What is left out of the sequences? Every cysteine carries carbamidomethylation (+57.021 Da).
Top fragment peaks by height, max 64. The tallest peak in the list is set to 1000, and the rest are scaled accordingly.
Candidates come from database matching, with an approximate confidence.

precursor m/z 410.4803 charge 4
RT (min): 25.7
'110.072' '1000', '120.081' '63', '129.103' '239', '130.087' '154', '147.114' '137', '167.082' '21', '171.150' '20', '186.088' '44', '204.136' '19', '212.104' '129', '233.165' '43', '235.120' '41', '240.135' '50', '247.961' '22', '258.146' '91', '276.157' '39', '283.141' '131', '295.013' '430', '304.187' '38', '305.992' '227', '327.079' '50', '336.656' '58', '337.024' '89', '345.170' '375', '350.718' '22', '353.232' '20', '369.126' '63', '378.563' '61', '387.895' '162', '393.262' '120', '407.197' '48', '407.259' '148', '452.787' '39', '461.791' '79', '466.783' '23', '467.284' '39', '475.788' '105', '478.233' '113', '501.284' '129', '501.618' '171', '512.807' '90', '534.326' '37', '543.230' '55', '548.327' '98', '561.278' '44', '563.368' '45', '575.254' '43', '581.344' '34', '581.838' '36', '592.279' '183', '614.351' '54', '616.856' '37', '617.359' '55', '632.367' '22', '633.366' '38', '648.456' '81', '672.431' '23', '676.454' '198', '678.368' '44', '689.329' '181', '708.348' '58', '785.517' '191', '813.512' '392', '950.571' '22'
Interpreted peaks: y(1) +K (147.11) | y(2) +E (276.16) | y(3) +M (407.20) | y(4) +A (478.23) | y(5) +N (592.28) | y(6) +P (689.33) | y(6)^2 (345.17) | y(13)^3 (501.28) | b(2) +HP (235.12) | b(6)^2 (350.72) | b(7) +I (813.51) | b(7)^2 (407.26) | b(8) +H (950.57) | b(8)^2 (475.79) | b(10)^2 +PN (581.34) | b(10)^3 (387.90) | b(11)^2 +A (616.86) | y(1)-18 (129.10) | y(1)-17 (130.09) | y(2)-18 (258.15) | y(5)-17 (575.25) | y(6)-17^2 (336.66) | b(8)-18^2 (466.78) | a(7) (785.52) | int. NA (186.09) | int. PN (212.10) | int. PNA (283.14) | int. PVR (353.23) | int. PVRPI (563.37) | int. PVRPII (676.45) | imm(H) (110.07) | y(13)^3 isotope (501.62) | b(11)^2 isotope (617.36)
Best candidate: HPVRPIIHPNAMEK
Conf.: secure, 99%
Modified residues: none
Molecular formula: C73H119N23O18S
Theoretical neutral mass: 1637.8824 Da
Error: +5.9 ppm
Intensity explained: 69%
Backbone bonds with an ion: 10 of 13
Protein match: Mitogen-activated protein kinase kinase kinase 13 (MAP3K13, O43283)
Species: Homo sapiens
Observed mass: 1637.892 Da
Order taken from the database: V3-I6

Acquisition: The biological source of the sample is Homo sapiens. Peptides were produced with trypsin as the protease. The peptide ions were fragmented by HCD.